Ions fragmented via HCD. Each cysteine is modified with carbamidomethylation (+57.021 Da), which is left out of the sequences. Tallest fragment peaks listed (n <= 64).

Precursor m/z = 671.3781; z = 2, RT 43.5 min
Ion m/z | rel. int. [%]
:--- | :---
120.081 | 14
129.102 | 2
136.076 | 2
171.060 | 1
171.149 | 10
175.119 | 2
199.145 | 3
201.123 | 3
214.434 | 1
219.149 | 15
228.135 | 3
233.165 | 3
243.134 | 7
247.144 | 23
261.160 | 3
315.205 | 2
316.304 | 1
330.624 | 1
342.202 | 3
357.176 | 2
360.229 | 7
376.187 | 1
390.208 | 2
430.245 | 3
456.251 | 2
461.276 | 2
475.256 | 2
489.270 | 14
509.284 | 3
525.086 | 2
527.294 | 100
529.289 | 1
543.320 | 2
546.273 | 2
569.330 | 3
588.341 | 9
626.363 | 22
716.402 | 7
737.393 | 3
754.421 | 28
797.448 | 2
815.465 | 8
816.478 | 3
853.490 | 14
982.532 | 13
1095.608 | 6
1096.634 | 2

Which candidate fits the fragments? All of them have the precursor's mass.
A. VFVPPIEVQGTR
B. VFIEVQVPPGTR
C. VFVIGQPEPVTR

Candidate B: VFIEVQVPPGTR. The b and y ions that match come to 3 for A, 14 for B and 3 for C.

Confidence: 99%
Ion assignments: y5 527.294, y7 754.421, b2 247.144, y6 626.363, a2 219.149, y8 853.490, Imm-F 120.081, b4 489.270, y9 982.532, b5 588.341, b7 815.465, internal IE 243.134, b6 716.402, b3 360.229, y10 1095.608, y5-H2O 509.284, y4 430.245, internal IEV 342.202, internal FI 261.160, internal FI-CO 233.165, internal VQ 228.135, y7-NH3 737.393, y1 175.119, b7-H2O 797.448, a4 461.276, internal EVQ 357.176